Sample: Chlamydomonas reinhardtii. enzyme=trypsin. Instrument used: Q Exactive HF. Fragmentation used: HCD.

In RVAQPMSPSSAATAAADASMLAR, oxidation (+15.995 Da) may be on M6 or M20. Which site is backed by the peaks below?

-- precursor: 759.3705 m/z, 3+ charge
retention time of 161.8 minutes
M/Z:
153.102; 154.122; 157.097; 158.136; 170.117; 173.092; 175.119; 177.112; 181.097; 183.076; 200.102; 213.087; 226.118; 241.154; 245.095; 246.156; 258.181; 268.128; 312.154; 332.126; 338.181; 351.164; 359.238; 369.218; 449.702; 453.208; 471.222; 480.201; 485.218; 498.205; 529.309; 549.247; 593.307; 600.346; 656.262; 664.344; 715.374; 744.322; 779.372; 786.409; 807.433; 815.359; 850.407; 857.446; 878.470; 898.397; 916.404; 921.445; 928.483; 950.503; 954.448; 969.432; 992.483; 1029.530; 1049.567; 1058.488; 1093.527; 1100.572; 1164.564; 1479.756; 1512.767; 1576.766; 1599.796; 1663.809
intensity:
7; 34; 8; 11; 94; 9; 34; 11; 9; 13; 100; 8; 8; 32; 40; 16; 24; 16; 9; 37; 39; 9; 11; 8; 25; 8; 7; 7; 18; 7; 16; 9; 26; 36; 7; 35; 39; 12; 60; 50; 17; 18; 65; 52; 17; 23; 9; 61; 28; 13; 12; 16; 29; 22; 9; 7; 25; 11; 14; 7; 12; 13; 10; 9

Putting the modification on M20 matches y6 at 664.344, y7 at 779.372 and y9 at 921.445; putting it on M6 does not. It sits on M20: RVAQPMSPSSAATAAADASM(ox)LAR.

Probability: 99%
Identified fragments:
175.119 y1
246.156 y2
359.238 y3
593.307 y5
664.344 y6
779.372 y7
850.407 y8
921.445 y9
992.483 y10
1093.527 y11
1164.564 y12
529.309 y5-CH4SO
600.346 y6-CH4SO
715.374 y7-CH4SO
786.409 y8-CH4SO
857.446 y9-CH4SO
928.483 y10-CH4SO
1029.530 y11-CH4SO
1100.572 y12-CH4SO